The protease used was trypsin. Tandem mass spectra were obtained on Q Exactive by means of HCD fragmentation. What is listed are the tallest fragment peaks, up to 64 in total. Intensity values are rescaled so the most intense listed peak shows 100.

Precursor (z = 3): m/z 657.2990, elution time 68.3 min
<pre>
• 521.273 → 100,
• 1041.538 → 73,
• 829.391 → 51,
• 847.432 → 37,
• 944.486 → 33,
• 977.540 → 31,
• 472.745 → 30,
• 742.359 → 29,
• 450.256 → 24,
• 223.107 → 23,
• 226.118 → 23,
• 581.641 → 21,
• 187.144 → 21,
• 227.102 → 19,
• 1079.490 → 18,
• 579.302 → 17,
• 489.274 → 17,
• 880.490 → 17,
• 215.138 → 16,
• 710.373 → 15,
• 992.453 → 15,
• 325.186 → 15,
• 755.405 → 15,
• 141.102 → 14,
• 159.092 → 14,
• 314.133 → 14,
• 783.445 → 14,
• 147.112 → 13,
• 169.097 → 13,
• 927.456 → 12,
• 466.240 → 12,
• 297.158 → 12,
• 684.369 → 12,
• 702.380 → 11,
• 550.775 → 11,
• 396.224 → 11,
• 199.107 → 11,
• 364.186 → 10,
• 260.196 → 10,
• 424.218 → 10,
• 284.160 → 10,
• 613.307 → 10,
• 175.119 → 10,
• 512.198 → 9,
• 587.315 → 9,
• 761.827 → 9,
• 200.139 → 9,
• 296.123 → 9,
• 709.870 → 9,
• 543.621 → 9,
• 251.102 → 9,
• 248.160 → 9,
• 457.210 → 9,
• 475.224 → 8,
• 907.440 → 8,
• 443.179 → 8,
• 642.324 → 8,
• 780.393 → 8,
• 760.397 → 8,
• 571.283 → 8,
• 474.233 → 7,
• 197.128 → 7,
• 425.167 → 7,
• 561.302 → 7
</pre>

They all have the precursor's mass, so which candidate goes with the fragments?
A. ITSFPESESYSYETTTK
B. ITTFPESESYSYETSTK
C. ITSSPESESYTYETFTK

Chosen: A (ITSFPESESYSYETTTK). Tally of matched b and y ions: 9 for A, 4 for B and 3 for C.

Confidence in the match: secure
What each peak is: y1 147.112, a2 187.144, b2-H2O 197.128, b2 215.138, y2 248.160, b3-H2O 284.160, PES-H2O internal 296.123, PES internal 314.133, PESE internal 443.179, y4 450.256, y5 579.302, y6 742.359, y7 829.391, y8 992.453, y9 1079.490